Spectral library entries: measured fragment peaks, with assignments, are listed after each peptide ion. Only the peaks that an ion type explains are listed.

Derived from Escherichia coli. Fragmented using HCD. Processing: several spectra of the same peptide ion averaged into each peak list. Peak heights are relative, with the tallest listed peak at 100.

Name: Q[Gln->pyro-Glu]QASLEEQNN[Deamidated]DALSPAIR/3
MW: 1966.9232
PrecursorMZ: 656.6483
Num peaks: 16
175.118 34 y1
212.102 20 a2
223.072 9 b2-NH3
240.097 86 b2
288.201 39 y2
311.134 35 b3
359.240 9 y3
380.156 66 b4-H2O
398.167 20 b4
456.292 58 y4
493.241 19 b5-H2O
543.324 100 y5
727.444 46 y7
842.468 18 y8
957.502 15 y9
1071.534 12 y10
Posterior probability: 85%
Other contenders: Q[Gln->pyro-Glu]QASLEEQN[Deamidated]NDALSPAIR (10%)